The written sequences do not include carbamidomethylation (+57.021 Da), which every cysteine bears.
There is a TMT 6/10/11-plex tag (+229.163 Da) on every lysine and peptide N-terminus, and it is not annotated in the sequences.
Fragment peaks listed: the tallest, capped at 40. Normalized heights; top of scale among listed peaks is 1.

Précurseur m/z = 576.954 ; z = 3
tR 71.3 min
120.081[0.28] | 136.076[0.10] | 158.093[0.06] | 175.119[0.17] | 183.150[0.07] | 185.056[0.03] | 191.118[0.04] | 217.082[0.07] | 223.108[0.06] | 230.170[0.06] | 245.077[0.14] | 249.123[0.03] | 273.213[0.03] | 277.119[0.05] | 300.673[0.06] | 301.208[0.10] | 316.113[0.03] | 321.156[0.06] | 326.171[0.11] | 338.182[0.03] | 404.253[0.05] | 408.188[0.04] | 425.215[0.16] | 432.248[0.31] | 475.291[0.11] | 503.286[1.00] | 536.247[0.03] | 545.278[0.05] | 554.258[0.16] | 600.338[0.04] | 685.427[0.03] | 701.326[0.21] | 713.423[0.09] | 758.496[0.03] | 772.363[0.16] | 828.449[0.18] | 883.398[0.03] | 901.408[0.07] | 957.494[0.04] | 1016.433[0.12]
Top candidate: AMAPIDEAFESYR (prob. 99%)
Modified residues: only the fixed ones; Formula: C74[13C]4H118N17[15N]O24S; Matched intensity: 93%; Backbone bonds with an ion: 12 of 12; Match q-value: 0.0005; Protein match: E3 ubiquitin-protein ligase TRIM4 (TRIM4, Q9C037); Species: Homo sapiens
Explained peaks: 503.286 -> b3, 432.248 -> b2, 120.081 -> Imm-F, 701.326 -> y5, 828.449 -> b6, 175.119 -> y1, 425.215 -> y3, 772.363 -> y6, 554.258 -> y4, 245.077 -> int(DE), 1016.433 -> y8, 326.171 -> int(PID), 475.291 -> a3, 301.208 -> b1, 136.076 -> Imm-Y, 713.423 -> b5, 901.408 -> y7, 217.082 -> int(ES), 230.170 -> tag ion, 158.093 -> y1-17, 321.156 -> y2-17, 404.253 -> a2, 277.119 -> int(FE), 600.338 -> b4, 957.494 -> b7, 408.188 -> y3-17, 685.427 -> a5, 536.247 -> y4-18, 338.182 -> y2, 883.398 -> y7-18, 273.213 -> a1, 249.123 -> int(FE-28), 316.113 -> int(DEA)

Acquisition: Sample organism: Homo sapiens. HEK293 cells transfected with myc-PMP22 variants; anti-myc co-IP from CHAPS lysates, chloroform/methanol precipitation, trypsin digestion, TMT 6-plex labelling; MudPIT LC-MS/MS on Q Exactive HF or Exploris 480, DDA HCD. Recorded for this sample: strain: HEK293; material: cell lysate; treatment: anti-myc co-immunoprecipitation (PMP22 bait); extract: anti-myc immunoprecipitate; method: TMT 6-plex, MudPIT LC-MS/MS. The protein sample was treated with trypsin for digestion. Precursor fragmentation: HCD.